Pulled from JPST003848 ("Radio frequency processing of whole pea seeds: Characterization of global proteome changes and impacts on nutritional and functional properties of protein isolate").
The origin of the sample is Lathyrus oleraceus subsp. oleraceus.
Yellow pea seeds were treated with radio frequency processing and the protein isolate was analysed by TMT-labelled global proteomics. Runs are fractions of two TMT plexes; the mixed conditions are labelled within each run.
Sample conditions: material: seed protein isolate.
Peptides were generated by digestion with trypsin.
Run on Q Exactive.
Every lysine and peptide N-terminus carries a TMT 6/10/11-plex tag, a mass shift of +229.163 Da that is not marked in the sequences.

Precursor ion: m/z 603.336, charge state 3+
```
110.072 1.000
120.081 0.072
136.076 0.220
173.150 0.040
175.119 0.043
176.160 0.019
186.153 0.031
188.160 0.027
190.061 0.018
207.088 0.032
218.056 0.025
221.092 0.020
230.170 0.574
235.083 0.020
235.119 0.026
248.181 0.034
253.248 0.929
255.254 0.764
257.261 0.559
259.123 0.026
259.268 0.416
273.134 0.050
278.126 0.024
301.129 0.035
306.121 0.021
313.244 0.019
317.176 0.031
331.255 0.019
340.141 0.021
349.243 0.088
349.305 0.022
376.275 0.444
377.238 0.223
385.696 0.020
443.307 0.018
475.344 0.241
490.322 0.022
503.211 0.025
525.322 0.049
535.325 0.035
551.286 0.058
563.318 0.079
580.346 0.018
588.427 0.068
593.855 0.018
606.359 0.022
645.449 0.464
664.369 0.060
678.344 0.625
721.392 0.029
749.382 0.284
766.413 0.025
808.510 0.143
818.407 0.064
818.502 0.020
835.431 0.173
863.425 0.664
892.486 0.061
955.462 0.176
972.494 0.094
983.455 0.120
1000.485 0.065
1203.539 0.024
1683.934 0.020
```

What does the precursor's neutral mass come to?
Applying (m/z − 1.00728) × 3 yields 1806.986 Da.

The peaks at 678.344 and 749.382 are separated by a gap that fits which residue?
Observed 71.038, residue mass 71.037, matched to alanine (A).

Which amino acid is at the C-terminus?
That is lysine (K).

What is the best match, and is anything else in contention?
FWDANHYGLVK, high, 99%

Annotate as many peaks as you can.
immonium H (110.072); immonium F (120.081); immonium Y (136.076); internal-YG (221.092); whole tag (230.170); internal-HY-28 (273.134); internal-HY (301.129); a1 (349.243); y1 (376.275); b1 (377.238); y2 (475.344); a2 (535.325); b2 (563.318); y3 (588.427); y4 (645.449); b3 (678.344); b4 (749.382); y5 (808.510); a5 (835.431); b5 (863.425); a6 (972.494); b6-17 (983.455); b6 (1000.485); b8-17 (1203.539)

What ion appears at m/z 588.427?
The peak at m/z 588.427 is assigned to y3, which represents the last 3 residues (LVK), charge 1+.

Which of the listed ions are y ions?
y1, y2, y3, y4 and y5.